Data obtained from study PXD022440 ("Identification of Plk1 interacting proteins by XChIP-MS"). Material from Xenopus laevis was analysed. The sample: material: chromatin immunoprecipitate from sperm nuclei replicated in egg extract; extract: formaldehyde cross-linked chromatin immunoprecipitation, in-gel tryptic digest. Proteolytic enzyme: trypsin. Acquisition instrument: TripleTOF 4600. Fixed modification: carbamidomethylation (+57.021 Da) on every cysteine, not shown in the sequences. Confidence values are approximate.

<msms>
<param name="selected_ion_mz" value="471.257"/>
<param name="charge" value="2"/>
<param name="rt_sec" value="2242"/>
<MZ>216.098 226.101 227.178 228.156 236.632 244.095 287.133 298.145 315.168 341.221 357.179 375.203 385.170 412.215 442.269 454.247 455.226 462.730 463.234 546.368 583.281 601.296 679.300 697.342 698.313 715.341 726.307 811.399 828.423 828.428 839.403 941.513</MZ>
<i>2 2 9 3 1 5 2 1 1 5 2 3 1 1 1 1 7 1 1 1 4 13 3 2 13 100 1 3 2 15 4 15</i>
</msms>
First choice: LLNEPAER
Confidence: 99%
Mods: none
Chemical formula: C40H68N12O14
Calculated mass: 940.4978 Da
Intensity explained: 84%
Bonds covered: 5 of 7
Order not fixed by the main ion series: A6-R8
Annotation: internal NE-CO 216.098, b(2) 227.178, y(4)^2 236.632, internal NE 244.095, y(2)-NH3 287.133, internal EPA 298.145, b(3) 341.221, internal LNE 357.179, y(3) 375.203, y(4)-H2O 454.247, y(4)-NH3 455.226, y(5)-H2O 583.281, y(5) 601.296, y(6)-H2O 697.342, y(6)-NH3 698.313, y(6) 715.341, y(7)-NH3 811.399, y(7) 828.423, precursor 941.513